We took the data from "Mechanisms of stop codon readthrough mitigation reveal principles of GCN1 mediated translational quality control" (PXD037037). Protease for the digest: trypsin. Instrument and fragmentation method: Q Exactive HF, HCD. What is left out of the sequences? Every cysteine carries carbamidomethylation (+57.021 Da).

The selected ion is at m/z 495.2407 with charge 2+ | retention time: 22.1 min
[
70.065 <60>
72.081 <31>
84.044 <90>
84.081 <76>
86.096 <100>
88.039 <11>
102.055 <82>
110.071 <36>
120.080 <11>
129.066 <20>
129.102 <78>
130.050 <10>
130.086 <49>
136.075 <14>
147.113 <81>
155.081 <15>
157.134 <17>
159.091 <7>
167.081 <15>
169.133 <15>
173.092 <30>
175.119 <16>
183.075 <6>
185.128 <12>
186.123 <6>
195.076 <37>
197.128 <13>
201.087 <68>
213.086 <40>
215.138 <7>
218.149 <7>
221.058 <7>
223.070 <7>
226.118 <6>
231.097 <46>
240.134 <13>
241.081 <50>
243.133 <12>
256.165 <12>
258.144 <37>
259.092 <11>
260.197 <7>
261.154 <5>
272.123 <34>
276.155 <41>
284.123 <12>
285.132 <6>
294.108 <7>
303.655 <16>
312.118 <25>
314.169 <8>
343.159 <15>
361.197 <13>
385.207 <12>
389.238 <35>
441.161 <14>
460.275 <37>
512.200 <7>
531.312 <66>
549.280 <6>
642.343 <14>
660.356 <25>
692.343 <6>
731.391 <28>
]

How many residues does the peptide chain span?
9 residues long.

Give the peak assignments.
147.113 (y1 +K); 276.155 (y2 +E); 389.238 (y3 +L); 460.275 (y4 +A); 531.312 (y5 +A); 660.356 (y6 +E); 731.391 (y7 +A); 259.092 (b2 +EE); 129.102 (y1-H2O); 130.086 (y1-NH3); 258.144 (y2-H2O); 642.343 (y6-H2O); 241.081 (b2-H2O); 312.118 (b3-H2O); 441.161 (b4-H2O); 512.200 (b5-H2O); 102.055 (a1); 231.097 (a2); 157.134 (internal AL-CO); 173.092 (internal EA-CO); 183.075 (internal EA-H2O); 185.128 (internal AL); 201.087 (internal EA); 215.138 (internal LE-CO); 243.133 (internal LE); 256.165 (internal AAL); 272.123 (internal AEA); 314.169 (internal ALE); 343.159 (internal AEAA); 385.207 (internal EAAL); 84.044 (imm(E-H2O)); 84.081 (imm(K-NH3)); 86.096 (imm(L/I))

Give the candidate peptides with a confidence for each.
EEAEAALEK [0.99]

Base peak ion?
The ion imm(L/I) gives the peak at m/z 86.096; it corresponds to the immonium ion of leucine or isoleucine.

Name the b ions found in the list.
b2.

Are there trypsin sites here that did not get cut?
No missed sites.